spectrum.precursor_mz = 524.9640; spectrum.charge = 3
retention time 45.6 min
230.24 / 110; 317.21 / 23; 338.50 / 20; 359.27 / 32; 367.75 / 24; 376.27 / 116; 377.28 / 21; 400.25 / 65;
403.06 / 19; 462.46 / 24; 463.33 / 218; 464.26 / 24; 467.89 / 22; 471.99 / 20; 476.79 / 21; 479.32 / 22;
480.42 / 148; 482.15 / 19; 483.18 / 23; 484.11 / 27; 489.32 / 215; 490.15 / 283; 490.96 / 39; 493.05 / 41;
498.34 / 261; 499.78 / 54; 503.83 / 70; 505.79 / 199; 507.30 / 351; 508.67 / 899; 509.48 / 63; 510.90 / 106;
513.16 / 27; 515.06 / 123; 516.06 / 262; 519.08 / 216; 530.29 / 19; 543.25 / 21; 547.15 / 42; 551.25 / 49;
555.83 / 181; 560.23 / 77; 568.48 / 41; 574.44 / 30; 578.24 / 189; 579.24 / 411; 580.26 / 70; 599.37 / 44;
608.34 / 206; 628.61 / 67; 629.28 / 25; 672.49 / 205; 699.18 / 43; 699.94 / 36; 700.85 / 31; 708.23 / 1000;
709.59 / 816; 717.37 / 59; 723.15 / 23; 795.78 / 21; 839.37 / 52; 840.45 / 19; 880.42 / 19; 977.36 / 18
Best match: [+229.1629]-SYVPYRDSK[+229.1629] - 0.99
Mods: a TMT 6/10/11-plex tag on the N-terminus and a TMT 6/10/11-plex tag on K9 | Elemental formula: C66[13C]8H115N15[15N]2O20 | Calculated monoisotopic mass: 1571.8713 Da | Bond coverage: 7 of 8 | Observed mass: 1571.870 Da
Assigned peaks: 579.24 [b3], 463.33 [y2], 519.08 [p-H2O^3], 578.24 [y3], 555.83 [b7^2], 480.42 [b2], 376.27 [y1], 580.26 [b3 13C], 839.37 [b5], 551.25 [a3], 599.37 [b8^2], 367.75 [y4^2], 464.26 [y2 13C], 317.21 [b1], 377.28 [y1 13C], 840.45 [b5 13C]

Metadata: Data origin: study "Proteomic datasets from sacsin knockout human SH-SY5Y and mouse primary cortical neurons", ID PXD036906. Species: Mus musculus. Digestion was done with trypsin. Fragmentation mode: CID. MS2 resolution: low (0.5 m/z tolerance).